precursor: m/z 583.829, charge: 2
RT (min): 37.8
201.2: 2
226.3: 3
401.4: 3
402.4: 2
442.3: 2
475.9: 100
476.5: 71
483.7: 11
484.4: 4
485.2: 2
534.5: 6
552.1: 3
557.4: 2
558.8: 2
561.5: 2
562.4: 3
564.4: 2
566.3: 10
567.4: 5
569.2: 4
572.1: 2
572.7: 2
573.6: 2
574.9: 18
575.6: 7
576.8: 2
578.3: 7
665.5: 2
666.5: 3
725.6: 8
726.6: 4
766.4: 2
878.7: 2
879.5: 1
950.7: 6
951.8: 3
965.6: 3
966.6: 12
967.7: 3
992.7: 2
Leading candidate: SEPQPIIIGGR
Confidence: 85%
Theoretical neutral mass: 1165.6455 Da; Bonds covered: 4 of 10; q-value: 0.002; Protein match: Roundabout homolog 2 (Robo2, Q7TPD3); Protein's organism: Mus musculus; Order not fixed by the main ion series: S1-E2, P3-Q4, P5-I8
Marked peaks: 725.6 y7, 950.7 y9, 475.9 y9 2+, 442.3 b4, 878.7 b8, 992.7 b10, 574.9 parent-H2O 2+, 726.6 y7 13C, 951.8 y9 13C

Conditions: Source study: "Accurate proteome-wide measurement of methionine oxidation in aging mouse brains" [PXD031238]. Sample organism: Mus musculus. Recorded for this sample: strain: C57BL/6; material: brain cortex. The enzyme used for digestion was trypsin. Acquired on Orbitrap Fusion Lumos with CID. Fragment m/z values are accurate only to about 0.5.